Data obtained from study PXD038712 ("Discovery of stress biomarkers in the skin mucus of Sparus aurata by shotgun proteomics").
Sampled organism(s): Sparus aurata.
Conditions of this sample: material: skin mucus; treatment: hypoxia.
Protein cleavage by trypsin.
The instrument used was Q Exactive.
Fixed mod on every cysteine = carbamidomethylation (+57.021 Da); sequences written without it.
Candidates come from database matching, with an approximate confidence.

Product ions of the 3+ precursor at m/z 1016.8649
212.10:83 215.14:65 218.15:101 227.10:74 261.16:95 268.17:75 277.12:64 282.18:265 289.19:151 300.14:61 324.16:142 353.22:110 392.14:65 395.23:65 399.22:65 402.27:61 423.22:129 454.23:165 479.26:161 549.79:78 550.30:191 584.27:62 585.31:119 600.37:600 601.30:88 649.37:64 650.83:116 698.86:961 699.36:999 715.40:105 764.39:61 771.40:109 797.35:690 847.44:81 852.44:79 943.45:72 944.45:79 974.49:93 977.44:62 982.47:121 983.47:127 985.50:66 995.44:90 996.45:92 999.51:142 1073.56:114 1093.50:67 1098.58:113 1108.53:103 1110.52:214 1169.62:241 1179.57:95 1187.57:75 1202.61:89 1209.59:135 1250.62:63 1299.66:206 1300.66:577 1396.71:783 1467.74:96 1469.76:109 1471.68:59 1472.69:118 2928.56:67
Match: LIGDPNLEFVAMPALAPPEVQMDPTLAAK (confidence 99%)
Chemical formula: C138H222N32O41S2
Calculated mass: 3047.5712 Da
Explained intensity: 63%
Bonds covered: 17 of 28
Protein: GTP-binding nuclear protein Ran (RAN, A0A671V8D0)
Location: 184-212
Taxon: Sparus aurata
Observed mass: 3047.573 Da
What each peak is:
212.10 int. PN
218.15 y2
227.10 int. PE
277.12 int. EF
282.18 int. PAL
289.19 y3
300.14 int. AMP
324.16 int. PPE
353.22 int. PALA
399.22 b4
402.27 y4
423.22 int. PPEV
454.23 int. PNLE
600.37 y6
601.30 int. PNLEF
698.86 y13++
699.36 y13++ isotope
715.40 y7
852.44 b8
974.49 y9
999.51 b9
1073.56 y10
1098.58 b10
1169.62 b11
1202.61 y11
1299.66 y12
1300.66 b12
1396.71 y13
1467.74 y14
Probably co-isolated: ITAFEDFVQSMDVAAFNK (2+, m/z 1016.99): b2 215.14, y2 261.16, y4 479.26, y5 550.30, y6 649.37, y7 764.39, y9 982.47, y10 1110.52, y11 1209.59, y13 1471.68